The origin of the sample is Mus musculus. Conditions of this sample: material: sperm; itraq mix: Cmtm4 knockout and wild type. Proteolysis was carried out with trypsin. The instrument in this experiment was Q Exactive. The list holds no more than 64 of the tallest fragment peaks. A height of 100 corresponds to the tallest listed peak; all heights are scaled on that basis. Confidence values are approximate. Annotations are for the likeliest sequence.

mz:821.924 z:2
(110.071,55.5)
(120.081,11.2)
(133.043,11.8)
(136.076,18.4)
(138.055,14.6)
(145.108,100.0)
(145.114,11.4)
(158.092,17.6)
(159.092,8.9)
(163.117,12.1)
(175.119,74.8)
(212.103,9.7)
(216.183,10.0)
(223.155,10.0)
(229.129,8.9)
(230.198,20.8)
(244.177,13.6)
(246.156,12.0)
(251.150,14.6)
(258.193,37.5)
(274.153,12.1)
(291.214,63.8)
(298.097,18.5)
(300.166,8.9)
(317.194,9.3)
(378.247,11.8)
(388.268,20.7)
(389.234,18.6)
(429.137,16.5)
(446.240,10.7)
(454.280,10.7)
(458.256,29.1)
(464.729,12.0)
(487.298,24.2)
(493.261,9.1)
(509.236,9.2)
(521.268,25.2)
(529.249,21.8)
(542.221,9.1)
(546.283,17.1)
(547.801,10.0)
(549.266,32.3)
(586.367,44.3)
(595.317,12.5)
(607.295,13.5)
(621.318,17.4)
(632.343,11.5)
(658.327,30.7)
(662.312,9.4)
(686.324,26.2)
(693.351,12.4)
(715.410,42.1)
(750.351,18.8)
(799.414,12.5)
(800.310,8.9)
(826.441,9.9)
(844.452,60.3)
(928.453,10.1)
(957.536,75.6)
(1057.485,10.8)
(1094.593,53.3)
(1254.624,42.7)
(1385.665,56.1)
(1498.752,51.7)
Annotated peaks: immonium H at 110.07, immonium C(cam) at 133.04, cleaved tag at 145.11, y1-NH3 at 158.09, y1 at 175.12, int. HL-CO at 223.16, y2-NH3 at 229.13, a1 at 230.20, y2 at 246.16, int. HL at 251.15, b1 at 258.19, int. C(cam)H at 298.10, y3-NH3 at 300.17, y3 at 317.19, b2 at 389.23, int. MC(cam)H at 429.14, b6 2+ at 464.73, y5 at 487.30, int. HLEE at 509.24, a3 at 521.27, b7 2+ at 529.25, int. MC(cam)HL at 542.22, y10 2+ at 547.80, b3 at 549.27, y6 at 586.37, b9 2+ at 607.30, a4 at 658.33, b4 at 686.32, y7 at 715.41, b5 at 799.41, y8-H2O at 826.44, y8 at 844.45, b6 at 928.45, y9 at 957.54, b7 at 1057.49, y10 at 1094.59, y11 at 1254.62, y12 at 1385.67
Peptide call: (itraq4)-IMC(cam)HLEEVGLAAR
Certainty: 90%
PTMs: an iTRAQ 4-plex tag on the N-terminus and carbamidomethylation on C3
Monoisotopic mass: 1641.8453 Da
Matched intensity: 71%
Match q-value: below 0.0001
Protein's organism: Mus musculus